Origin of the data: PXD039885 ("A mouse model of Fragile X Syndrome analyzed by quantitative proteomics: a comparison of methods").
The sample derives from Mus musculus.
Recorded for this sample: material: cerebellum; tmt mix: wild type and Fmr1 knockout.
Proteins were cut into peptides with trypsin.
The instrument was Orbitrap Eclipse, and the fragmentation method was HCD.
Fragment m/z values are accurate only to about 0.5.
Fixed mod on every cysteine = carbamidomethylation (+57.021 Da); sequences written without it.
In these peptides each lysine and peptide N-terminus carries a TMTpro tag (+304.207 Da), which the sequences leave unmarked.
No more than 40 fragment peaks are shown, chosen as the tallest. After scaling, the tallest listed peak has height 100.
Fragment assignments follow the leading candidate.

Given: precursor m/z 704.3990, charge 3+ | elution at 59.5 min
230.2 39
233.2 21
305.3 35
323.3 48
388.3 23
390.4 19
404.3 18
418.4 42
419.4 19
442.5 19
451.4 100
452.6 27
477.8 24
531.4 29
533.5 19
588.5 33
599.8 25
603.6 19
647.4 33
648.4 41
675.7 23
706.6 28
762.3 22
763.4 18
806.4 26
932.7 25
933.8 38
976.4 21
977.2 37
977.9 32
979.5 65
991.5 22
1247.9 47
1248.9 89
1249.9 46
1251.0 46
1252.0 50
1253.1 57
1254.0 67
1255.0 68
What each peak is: 451.4 (y1 +K) | 588.5 (y2 +H) | 675.7 (y3 +S) | 806.4 (y4 +M) | 647.4 (b3 +NVE) | 932.7 (b6 +GLD) | 762.3 (b11^2) | 452.6 (y1 isotope)
Top hit: NVEGLDLLFMSHK
Conf.: 90%
PTMs: only the fixed ones
Chemical formula: C83[13C]14H157N19[15N]4O26S
Theoretical neutral mass: 2110.1742 Da
Mass error: +0.5 ppm
Backbone bonds with an ion: 6 of 12
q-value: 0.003
Taxon: Mus musculus